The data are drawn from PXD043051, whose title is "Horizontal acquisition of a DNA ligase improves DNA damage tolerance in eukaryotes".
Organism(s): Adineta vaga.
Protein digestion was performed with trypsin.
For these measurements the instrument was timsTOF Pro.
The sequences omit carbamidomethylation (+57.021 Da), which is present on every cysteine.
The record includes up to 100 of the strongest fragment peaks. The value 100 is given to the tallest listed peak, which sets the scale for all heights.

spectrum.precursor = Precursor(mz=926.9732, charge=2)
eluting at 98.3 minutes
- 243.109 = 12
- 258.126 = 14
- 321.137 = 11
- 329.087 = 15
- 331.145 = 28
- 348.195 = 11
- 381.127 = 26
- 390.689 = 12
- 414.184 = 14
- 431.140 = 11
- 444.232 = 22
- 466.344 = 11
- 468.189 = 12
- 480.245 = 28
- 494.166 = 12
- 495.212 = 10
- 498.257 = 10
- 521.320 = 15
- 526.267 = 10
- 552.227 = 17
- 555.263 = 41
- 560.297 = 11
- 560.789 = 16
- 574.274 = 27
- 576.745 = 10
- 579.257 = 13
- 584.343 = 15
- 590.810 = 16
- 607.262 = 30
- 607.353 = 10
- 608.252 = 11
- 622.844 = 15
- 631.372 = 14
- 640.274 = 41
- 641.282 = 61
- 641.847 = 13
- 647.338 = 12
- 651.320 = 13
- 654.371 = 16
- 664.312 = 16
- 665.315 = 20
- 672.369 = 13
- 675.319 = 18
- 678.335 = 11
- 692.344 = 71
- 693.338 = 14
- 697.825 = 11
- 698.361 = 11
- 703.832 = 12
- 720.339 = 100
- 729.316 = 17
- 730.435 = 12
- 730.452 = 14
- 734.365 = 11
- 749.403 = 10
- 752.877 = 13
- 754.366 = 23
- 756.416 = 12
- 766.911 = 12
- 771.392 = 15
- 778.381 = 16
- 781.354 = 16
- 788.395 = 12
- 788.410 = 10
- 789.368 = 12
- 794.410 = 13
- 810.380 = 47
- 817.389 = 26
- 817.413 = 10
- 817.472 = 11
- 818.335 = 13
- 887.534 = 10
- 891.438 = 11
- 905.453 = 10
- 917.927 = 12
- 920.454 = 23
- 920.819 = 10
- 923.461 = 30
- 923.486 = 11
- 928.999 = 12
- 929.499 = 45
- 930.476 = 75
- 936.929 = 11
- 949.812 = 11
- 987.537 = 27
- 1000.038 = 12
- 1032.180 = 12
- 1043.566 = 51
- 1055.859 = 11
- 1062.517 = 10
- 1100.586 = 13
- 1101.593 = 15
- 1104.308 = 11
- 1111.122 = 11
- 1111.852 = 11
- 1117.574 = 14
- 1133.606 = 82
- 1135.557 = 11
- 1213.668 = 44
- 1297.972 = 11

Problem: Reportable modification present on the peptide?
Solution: No, there is none to report.

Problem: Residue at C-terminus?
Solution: Glutamine, written Q.

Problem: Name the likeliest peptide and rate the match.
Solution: LFECGLPILGICYGLQ
Confidence: near certain
Competing matches: none

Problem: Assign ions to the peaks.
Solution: 331.15 -> internal CGL | 480.25 -> y4 | 579.26 -> a5 | 607.26 -> b5 | 640.27 -> y5 | 692.34 -> a6 | 720.34 -> b6 | 810.38 -> y7 | 817.39 -> b7 | 923.46 -> y8 | 930.48 -> b8 | 1043.57 -> b9 | 1100.59 -> b10 | 1101.59 -> b10 isotope | 1133.61 -> y10 | 1213.67 -> b11

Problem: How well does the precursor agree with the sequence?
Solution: The expected m/z is 926.9704, making the error +3.0 ppm.

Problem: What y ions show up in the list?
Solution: y4, y5, y7, y8 and y10.